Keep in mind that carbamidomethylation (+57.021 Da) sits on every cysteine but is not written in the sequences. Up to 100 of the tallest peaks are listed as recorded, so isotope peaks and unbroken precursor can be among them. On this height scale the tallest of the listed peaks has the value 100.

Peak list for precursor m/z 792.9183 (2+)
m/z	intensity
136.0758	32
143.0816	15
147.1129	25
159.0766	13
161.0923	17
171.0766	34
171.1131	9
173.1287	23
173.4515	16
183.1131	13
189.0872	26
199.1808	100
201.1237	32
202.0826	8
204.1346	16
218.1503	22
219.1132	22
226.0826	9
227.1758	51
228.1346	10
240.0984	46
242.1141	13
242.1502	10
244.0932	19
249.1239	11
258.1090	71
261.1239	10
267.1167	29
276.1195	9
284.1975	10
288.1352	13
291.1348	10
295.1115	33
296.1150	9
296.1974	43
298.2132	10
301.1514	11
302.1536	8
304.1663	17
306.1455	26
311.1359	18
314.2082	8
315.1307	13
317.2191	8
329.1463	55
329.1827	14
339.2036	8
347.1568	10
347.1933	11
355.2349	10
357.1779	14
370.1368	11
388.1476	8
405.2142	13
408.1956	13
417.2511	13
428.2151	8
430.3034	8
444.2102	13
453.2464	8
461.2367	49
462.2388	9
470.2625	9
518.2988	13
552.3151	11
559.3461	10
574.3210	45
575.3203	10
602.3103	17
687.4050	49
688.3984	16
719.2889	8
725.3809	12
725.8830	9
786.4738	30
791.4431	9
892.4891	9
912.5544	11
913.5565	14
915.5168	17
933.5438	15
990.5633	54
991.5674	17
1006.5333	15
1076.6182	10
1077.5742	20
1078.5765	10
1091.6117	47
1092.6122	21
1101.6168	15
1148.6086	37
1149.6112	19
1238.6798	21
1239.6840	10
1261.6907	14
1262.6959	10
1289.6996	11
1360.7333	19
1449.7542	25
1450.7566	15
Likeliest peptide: STSAFTGFVLLNEAK
Match probability: 99%
PTMs: none
Elemental formula: C72H113N17O23
Precursor mass error: +1.6 ppm
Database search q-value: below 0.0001
Organism: Fusobacterium nucleatum
Precursor neutral mass: 1583.822 Da
Order taken from the database: S1-T2
Fragment assignments:
147.1129: y1
161.0923: a2
171.0766: b2-H2O
189.0872: b2
201.1237: y2-NH3
218.1503: y2
258.1090: b3-H2O
276.1195: b3
288.1352: internal-SAF-H2O
304.1663: internal-GFV
306.1455: internal-SAF
315.1307: internal-NEA
329.1463: b4-H2O
329.1827: y3-H2O
347.1568: b4
347.1933: y3
357.1779: internal-LNE
405.2142: internal-TGFV
417.2511: internal-GFVL
428.2151: internal-LNEA
444.2102: y4-NH3
461.2367: y4
462.2388: y4 M+1
470.2625: internal-LLNE
574.3210: y5
575.3203: y5 M+1
687.4050: y6
786.4738: y7
933.5438: y8
990.5633: y9
991.5674: y9 M+1
1091.6117: y10
1092.6122: y10 M+1
1238.6798: y11
1239.6840: y11 M+1

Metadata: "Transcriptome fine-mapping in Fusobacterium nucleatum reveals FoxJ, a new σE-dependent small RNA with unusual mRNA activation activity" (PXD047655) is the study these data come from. Sample source (organism): Fusobacterium nucleatum subsp. nucleatum ATCC 23726. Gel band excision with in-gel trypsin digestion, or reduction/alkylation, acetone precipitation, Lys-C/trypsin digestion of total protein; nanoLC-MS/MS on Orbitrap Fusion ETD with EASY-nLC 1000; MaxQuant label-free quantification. Sample details: strain: ATCC 23726; material: cells; genome: NZ_CP028109.1. Digested with trypsin. The spectra come from Orbitrap Fusion, and fragmentation was by HCD.